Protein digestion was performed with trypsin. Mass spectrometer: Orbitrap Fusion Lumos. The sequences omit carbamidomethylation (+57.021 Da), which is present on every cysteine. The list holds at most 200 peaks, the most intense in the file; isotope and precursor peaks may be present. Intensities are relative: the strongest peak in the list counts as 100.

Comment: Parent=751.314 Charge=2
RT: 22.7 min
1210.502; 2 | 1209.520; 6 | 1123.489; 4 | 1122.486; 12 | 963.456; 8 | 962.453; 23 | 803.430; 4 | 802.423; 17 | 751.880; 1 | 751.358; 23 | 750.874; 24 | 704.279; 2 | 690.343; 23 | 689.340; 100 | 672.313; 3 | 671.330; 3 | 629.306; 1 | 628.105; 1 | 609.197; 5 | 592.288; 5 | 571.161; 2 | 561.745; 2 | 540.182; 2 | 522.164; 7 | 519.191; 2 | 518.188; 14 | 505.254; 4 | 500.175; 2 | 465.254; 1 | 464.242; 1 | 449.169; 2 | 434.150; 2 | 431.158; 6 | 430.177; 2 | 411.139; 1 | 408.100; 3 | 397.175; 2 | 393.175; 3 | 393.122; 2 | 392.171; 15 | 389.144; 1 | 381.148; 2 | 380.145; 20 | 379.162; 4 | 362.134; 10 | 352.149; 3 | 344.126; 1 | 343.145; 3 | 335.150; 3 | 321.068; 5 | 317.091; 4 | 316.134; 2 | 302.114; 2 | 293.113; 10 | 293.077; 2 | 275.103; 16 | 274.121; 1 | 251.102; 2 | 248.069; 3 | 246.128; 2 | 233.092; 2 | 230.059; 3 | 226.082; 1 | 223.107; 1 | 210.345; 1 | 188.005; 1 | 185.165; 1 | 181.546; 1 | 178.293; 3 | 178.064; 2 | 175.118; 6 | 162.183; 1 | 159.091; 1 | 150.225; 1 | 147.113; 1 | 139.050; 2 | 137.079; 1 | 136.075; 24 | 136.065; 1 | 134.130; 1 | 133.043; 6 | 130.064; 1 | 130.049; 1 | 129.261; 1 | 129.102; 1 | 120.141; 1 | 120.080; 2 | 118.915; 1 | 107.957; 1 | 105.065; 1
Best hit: (ac)-SYSCCLPSLGCR
Match confidence: very strong, 99%
Elemental formula: C60H96N18O21S3; Calculated monoisotopic mass: 1500.6160 Da; Intensity explained: 72%; Bonds covered: 11 of 11; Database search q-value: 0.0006; Neutral mass: 1500.613 Da
Fragment matches: 130.049 [b1], 133.043 [imm. C(cam)], 136.075 [imm. Y], 137.079 [imm. Y+i], 175.118 [y1], 223.107 [internal YS-CO], 230.059 [internal SC-H2O], 233.092 [internal YS-H2O], 246.128 [internal CL-CO], 248.069 [internal SC], 251.102 [internal YS], 274.121 [internal CL], 275.103 [b2-H2O], 293.113 [b2], 321.068 [internal CC], 335.150 [y2], 352.149 [a3], 362.134 [b3-H2O], 380.145 [b3], 381.148 [b3+i], 392.171 [y3], 393.175 [y3+i], 408.100 [internal SCC], 434.150 [internal CCL], 505.254 [y4], 522.164 [b4-H2O], 561.745 [y9^2], 571.161 [internal YSCC], 592.288 [y5], 671.330 [y6-H2O], 672.313 [y6-NH3], 689.340 [y6], 690.343 [y6+i], 802.423 [y7], 803.430 [y7+i], 962.453 [y8], 963.456 [y8+i], 1122.486 [y9], 1123.489 [y9+i], 1209.520 [y10]